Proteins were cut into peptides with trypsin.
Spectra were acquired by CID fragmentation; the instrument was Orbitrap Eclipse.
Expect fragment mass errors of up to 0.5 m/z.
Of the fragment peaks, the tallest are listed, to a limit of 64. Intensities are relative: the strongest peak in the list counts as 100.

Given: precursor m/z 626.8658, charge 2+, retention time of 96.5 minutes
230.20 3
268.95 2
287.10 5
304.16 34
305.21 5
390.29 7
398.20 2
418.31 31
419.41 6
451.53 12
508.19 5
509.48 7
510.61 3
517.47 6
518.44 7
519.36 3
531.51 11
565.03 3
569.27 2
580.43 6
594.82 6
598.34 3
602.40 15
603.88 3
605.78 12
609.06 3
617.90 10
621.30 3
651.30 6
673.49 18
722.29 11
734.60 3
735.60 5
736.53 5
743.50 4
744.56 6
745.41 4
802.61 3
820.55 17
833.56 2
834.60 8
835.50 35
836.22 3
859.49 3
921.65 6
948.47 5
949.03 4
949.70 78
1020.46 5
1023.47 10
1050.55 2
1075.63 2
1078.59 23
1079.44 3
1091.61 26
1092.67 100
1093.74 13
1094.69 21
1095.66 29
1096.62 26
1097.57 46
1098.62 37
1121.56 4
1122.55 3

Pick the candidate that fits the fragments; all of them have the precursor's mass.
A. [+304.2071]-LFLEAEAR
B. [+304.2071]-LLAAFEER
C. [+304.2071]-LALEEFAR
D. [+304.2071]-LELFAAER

Answer B: [+304.2071]-LLAAFEER. Matches (b and y ions) = 4 for A, 12 for B, 5 for C and 5 for D.

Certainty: 99%
Interpreted peaks:
| m/z | ion |
|---|---|
| 287.10 | y2-NH3 |
| 304.16 | y2 |
| 390.29 | a1 |
| 418.31 | b1 |
| 419.41 | b1 M+1 |
| 531.51 | b2 |
| 580.43 | y4 |
| 602.40 | b3 |
| 617.90 | precursor-H2O 2+ |
| 651.30 | y5 |
| 673.49 | b4 |
| 722.29 | y6 |
| 802.61 | b5-H2O |
| 820.55 | b5 |
| 835.50 | y7 |
| 949.70 | b6 |
| 1078.59 | b7 |
| 1079.44 | b7 M+1 |